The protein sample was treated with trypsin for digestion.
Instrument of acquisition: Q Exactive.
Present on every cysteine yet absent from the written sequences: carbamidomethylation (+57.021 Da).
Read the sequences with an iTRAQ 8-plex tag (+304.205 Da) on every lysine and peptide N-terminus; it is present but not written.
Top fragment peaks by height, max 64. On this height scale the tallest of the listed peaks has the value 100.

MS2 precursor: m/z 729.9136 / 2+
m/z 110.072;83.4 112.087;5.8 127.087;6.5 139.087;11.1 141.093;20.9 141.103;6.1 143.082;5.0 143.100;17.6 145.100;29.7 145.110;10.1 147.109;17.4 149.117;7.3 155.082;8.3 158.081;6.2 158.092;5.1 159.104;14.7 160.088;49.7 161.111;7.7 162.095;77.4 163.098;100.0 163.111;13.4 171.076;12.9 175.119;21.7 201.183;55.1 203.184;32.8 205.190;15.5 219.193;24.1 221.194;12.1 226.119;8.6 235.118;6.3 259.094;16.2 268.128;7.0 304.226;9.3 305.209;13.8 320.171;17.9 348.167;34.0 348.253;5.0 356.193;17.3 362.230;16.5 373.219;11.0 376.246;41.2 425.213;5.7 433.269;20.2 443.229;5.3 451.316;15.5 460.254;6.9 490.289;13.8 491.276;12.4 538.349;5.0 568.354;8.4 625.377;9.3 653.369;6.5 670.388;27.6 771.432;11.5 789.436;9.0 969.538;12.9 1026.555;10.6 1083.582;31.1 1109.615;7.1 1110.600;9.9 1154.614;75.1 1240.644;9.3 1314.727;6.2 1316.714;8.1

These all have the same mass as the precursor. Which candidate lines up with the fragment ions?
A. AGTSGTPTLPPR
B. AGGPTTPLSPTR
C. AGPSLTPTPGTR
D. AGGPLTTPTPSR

B, peptide AGGPTTPLSPTR.

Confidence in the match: confident
Peak annotations: 175.119 is y1+, 373.219 is y3+, 460.254 is y4+, 670.388 is y6+, 771.432 is y7+, 969.538 is y9+, 1026.555 is y10+, 1083.582 is y11+, 376.246 is b1+, 433.269 is b2+, 490.289 is b3+, 789.436 is b6+, 158.092 is y1-NH3+, 356.193 is y3-NH3+, 443.229 is y4-NH3+, 653.369 is y6-NH3+, 348.253 is a1+, 112.087 is immonium R-NH3